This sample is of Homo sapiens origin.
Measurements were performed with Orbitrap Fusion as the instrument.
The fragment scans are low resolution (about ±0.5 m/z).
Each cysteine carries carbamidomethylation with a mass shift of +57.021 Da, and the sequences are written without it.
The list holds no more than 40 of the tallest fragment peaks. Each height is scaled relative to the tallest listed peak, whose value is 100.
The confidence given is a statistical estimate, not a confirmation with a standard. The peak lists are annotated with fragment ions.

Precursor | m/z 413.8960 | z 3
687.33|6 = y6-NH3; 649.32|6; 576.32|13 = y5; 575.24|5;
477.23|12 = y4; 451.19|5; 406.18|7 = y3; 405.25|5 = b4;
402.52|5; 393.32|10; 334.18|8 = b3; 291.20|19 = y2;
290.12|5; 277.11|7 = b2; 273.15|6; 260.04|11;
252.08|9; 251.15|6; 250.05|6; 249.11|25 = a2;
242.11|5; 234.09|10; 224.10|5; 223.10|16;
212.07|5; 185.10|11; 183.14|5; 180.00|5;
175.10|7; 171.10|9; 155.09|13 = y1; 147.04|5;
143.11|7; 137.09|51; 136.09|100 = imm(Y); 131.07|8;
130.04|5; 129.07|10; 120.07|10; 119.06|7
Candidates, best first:
1) YLGAMQVADK[Label:13C(6)15N(2)]K[Label:13C(6)15N(2)] (confident, 99%)
PTMs: a heavy SILAC label on K10 and a heavy SILAC label on K11 | Chemical formula: C42[13C]12H90N10[15N]4O16S | Monoisotopic mass: 1238.6664 Da | Intensity explained: 46% | Protein: Beta-catenin-like protein 1 (CTNNBL1, Q8WYA6) | Residues: 448-458 | Taxon: Homo sapiens | Measured neutral mass: 1238.666 Da